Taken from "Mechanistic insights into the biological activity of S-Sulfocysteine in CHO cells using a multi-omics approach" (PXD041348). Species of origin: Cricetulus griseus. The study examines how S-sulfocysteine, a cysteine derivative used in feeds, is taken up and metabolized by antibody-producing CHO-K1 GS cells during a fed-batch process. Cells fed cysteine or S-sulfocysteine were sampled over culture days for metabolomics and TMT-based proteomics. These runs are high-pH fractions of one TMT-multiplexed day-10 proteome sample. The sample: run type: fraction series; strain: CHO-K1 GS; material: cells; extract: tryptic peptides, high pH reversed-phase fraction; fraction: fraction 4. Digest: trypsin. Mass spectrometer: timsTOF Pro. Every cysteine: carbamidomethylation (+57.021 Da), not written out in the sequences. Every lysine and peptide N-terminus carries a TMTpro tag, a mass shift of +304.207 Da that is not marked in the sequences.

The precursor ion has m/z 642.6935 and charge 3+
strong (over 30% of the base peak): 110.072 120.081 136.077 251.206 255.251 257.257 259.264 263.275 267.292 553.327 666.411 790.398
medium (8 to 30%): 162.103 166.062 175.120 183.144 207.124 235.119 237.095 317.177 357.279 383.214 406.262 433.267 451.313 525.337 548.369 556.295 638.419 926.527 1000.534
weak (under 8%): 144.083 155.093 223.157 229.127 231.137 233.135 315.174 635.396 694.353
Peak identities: 175.12 (y1 +R) | 556.30 (y4 +FAY) | 790.40 (y6 +PH) | 1000.53 (y8 +PL) | 406.26 (b1 +T) | 553.33 (b2 +F) | 666.41 (b3 +I) | 926.53 (b5 +PY) | 525.34 (a2) | 638.42 (a3) | 110.07 (imm H) | 120.08 (imm F) | 136.08 (imm Y)
Peptide call: TFIPYPLPHFAYR
Chance of being right: 99%
Calculated monoisotopic mass: 1925.0524 Da; Explained intensity: 38%; Backbone bonds with an ion: 7 of 12; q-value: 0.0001; From protein: NADH dehydrogenase [ubiquinone] 1 alpha subcomplex subunit 9, mitochondrial (Ndufa9, G3GUK6); Position in protein: 287-299; Order taken from the database: P4-Y5, P6-L7, P8-H9, F10-Y12